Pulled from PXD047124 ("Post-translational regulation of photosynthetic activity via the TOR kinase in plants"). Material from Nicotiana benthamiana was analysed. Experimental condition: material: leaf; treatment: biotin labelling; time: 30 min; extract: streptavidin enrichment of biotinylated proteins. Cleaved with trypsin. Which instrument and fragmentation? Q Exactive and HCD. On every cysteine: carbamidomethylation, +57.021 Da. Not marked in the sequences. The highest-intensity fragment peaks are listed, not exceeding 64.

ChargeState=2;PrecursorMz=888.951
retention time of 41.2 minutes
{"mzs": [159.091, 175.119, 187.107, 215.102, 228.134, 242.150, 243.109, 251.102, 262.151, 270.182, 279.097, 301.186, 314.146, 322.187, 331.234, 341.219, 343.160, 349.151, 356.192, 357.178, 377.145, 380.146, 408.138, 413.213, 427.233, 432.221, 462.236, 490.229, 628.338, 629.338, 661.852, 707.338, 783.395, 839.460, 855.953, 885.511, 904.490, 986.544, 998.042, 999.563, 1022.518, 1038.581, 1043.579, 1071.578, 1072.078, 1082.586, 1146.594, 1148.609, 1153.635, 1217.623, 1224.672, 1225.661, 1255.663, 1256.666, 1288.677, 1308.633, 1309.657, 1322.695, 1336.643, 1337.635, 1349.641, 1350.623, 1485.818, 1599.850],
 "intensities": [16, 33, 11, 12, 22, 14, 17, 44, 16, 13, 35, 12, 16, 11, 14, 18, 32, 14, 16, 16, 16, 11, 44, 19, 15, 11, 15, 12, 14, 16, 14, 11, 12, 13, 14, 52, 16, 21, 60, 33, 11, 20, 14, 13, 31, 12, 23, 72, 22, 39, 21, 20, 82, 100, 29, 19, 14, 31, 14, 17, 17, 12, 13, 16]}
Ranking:
#1 NGGFLAAM(ox)NPLNTVVSR, 0.90
Modifications: oxidation on M8; Molecular formula: C76H125N23O24S; Intensity explained: 18%; Bonds covered: 7 of 16; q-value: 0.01
Peak identities:
* 175.12 = y(1)+ +R
* 262.15 = y(2)+ +S
* 885.51 = y(8)+
* 999.56 = y(9)+ +N
* 1146.59 = y(10)+ +M(ox)
* 1217.62 = y(11)+ +A
* 1288.68 = y(12)+ +A
* 1153.64 = y(11)-CH4SO+
* 1224.67 = y(12)-CH4SO+